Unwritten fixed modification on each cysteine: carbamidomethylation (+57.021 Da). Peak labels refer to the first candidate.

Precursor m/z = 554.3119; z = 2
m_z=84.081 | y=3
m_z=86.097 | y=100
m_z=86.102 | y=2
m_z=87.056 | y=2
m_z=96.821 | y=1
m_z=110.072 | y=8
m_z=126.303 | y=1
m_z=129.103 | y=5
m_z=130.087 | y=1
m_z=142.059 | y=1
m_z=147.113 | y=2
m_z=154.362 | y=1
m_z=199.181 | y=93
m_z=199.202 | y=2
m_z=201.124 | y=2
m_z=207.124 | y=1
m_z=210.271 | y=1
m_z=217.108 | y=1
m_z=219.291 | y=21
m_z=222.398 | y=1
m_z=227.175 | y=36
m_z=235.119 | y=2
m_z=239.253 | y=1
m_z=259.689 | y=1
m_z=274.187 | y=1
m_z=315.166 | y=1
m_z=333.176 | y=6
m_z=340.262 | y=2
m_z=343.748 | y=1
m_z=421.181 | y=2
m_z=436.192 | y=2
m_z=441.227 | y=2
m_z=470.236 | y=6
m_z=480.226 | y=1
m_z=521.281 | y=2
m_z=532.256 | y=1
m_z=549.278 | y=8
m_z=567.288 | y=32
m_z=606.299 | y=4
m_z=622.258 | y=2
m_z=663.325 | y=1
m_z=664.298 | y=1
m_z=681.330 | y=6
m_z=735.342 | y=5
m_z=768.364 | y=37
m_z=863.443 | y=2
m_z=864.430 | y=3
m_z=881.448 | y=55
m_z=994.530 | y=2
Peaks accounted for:
* 147.11 = y1
* 333.18 = y3
* 470.24 = y4
* 567.29 = y5
* 681.33 = y6
* 768.36 = y7
* 881.45 = y8
* 441.23 = y8(2+)
* 994.53 = y9
* 227.18 = b2
* 340.26 = b3
* 129.10 = y1-H2O
* 130.09 = y1-NH3
* 315.17 = y3-H2O
* 549.28 = y5-H2O
* 663.33 = y6-H2O
* 863.44 = y8-H2O
* 199.18 = a2
* 201.12 = int(IS)
* 207.12 = int(PH-CO)
* 235.12 = int(PH)
* 421.18 = int(PHGE)
* 436.19 = int(SNPH)
* 84.08 = imm(K-NH3)
* 86.10 = imm(L/I)
* 87.06 = imm(N)
* 110.07 = imm(H)
Possible peptides:
1) LIISNPHGEK - 0.99
Modified residues: none; Chemical formula: C49H82N14O15; Monoisotopic mass: 1106.6084 Da; Bond coverage: 8 of 9; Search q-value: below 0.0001; Protein match: Protein Obscurin (Obsc, A8DYP0); Organism: Drosophila melanogaster; Neutral mass: 1106.609 Da

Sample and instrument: This one is from Drosophila melanogaster. Experimental condition: material: flight muscle. Digestion enzyme: trypsin. MS instrument: Q Exactive HF | fragmentation: HCD.